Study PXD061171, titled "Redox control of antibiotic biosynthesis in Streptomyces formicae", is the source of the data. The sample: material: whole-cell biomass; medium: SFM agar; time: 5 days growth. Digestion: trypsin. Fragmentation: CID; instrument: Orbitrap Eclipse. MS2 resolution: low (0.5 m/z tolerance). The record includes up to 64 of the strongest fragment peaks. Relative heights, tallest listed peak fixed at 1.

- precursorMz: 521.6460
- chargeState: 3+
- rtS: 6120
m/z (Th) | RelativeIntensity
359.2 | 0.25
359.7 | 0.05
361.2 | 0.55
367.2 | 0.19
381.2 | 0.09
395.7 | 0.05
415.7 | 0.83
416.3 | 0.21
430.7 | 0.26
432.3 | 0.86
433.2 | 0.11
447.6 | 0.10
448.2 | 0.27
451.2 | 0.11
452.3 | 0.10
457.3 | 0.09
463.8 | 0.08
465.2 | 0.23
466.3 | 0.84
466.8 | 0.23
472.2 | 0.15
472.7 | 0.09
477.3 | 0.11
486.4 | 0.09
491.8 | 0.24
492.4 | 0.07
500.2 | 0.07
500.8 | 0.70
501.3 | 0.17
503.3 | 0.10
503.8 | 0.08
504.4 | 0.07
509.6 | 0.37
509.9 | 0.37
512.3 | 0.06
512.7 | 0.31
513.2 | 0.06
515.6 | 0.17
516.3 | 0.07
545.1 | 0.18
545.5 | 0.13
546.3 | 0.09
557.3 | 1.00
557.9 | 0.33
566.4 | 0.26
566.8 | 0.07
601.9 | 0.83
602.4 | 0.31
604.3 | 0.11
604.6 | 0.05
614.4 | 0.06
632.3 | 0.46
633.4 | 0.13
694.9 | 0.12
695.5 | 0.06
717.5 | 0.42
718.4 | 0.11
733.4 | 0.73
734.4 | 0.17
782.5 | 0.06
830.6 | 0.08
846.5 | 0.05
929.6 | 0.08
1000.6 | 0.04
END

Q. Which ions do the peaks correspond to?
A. 361.2: y2, 432.3: y3, 632.3: y5, 733.4: y6, 367.2: y6²⁺, 846.5: y7, 545.1: y9²⁺, 604.3: b3, 717.5: b4, 830.6: b5, 415.7: b5²⁺, 466.3: b6²⁺, 509.6: b7²⁺, 566.4: b8²⁺, 601.9: b9²⁺, 694.9: b10²⁺, 614.4: y5-H2O, 1000.6: b7-H2O, 500.8: b7-H2O²⁺, 557.3: b8-H2O²⁺, 457.3: b6-H2O²⁺ or b2-H2O, 515.6: precursor-H2O³⁺, 433.2: y3+i, 633.4: y5+i, 718.4: b4+i, 734.4: y6+i

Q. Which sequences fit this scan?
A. [TMTpro]-AVELITSLAWR (prob. 99%)

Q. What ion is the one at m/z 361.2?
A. Peak m/z 361.2 -> y2: the last 2 residues (WR), charge 1+.